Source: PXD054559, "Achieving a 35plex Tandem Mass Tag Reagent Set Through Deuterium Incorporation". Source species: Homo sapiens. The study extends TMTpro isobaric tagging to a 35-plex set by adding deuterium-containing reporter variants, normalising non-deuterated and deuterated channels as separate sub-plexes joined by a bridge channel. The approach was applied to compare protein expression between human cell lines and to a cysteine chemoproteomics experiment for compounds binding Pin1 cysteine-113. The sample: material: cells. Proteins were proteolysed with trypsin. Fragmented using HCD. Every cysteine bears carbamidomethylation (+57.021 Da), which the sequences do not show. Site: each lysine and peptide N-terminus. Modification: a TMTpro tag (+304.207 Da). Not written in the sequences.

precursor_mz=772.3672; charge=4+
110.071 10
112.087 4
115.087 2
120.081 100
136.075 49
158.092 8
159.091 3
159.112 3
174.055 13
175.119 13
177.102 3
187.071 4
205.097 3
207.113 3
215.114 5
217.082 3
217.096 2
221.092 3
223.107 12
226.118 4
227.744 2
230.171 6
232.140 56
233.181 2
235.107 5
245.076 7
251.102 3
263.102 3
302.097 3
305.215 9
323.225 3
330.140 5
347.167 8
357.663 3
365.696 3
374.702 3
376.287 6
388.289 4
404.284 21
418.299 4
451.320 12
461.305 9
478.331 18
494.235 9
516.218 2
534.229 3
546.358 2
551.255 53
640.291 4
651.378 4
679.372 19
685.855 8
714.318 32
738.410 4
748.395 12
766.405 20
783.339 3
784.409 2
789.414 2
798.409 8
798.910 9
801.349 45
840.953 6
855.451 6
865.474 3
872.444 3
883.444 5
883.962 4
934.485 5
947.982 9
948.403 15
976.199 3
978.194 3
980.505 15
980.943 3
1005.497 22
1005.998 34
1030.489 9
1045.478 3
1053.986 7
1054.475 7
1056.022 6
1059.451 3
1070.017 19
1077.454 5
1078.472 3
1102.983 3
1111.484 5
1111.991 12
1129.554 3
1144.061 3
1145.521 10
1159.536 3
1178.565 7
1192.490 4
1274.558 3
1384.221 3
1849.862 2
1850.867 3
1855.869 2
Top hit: VGW(diox)SVDFSRPQLGEDEFSYGFDGR 0.90
Mods: dioxidation on W3
Chemical formula: C132[13C]7H197N33[15N]2O45
Error: +0.6 ppm
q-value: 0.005
Protein match: Heterogeneous nuclear ribonucleoprotein U-like protein 2 (HNRNPUL2, Q1KMD3)
Matched peaks: imm F (120.081), y2 (232.140), y5 (551.255), imm Y (136.075), y7 (801.349), b15++ M+1 (1005.998), y6 (714.318), b15++ (1005.497), b1 (404.284), b4 (766.405), b3 (679.372), b16++ (1070.017), b6 (980.505), y1 (175.119), internal SY-CO (223.107), b4-H2O (748.395), y19++ M+1 (1111.991), tag ion (305.215), b2 (461.305), b11++ M+1 (798.910), b14++ (947.982), y4 (494.235), b9++ (685.855), b11++ (798.409), y1-NH3 (158.092), y3 (347.167), y18++ (1053.986), internal ED (245.076), b18-NH3++ (1178.565), a1 (376.287), y19++ (1111.484), internal FS (235.107), y3-NH3 (330.140), y9 (1077.454), y2-NH3 (215.114), a4 (738.410), y10 (1192.490), internal PQ (226.118), internal GE (187.071), a3 (651.378), imm R-NH3 (112.087), internal PQLGED (640.291), internal FS-CO (207.113), b5 (865.474), imm W (159.091), internal GF (205.097), y5-NH3 (534.229), y7-H2O (783.339), internal SY (251.102), y6++ (357.663), internal YG (221.092), y19-NH3++ (1102.983), internal GF-CO (177.102), internal ED-CO (217.082), internal GED (302.097), internal DF (263.102), y9-H2O (1059.451), internal FS-H2O (217.096)